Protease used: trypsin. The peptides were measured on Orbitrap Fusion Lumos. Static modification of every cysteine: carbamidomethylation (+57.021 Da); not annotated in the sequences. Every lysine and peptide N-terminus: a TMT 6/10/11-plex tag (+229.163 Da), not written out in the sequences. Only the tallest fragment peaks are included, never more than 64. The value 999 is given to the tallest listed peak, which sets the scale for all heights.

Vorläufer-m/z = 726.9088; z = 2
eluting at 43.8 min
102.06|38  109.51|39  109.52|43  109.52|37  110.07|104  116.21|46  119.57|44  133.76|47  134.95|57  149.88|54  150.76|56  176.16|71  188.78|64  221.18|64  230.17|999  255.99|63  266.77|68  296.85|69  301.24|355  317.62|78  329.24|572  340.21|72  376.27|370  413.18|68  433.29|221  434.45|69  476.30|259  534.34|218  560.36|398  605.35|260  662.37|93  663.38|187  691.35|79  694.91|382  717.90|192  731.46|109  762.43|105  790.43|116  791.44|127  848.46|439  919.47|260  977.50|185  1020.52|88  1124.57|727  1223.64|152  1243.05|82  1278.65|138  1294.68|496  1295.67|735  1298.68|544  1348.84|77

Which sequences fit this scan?
VFEGQETGK (confident, 99%)

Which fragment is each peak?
{"y1": 376.27, "y2": 433.29, "y3": 534.34, "y4": 663.38, "y5": 791.44, "y6": 848.46, "y7": 977.50, "y8": 1124.57, "b1": 329.24, "b2": 476.30, "b3": 605.35, "b4": 662.37, "b5": 790.43, "b6": 919.47, "b7": 1020.52, "a1": 301.24, "a5": 762.43, "prec-H2O++": 717.90, "whole tag": 230.17}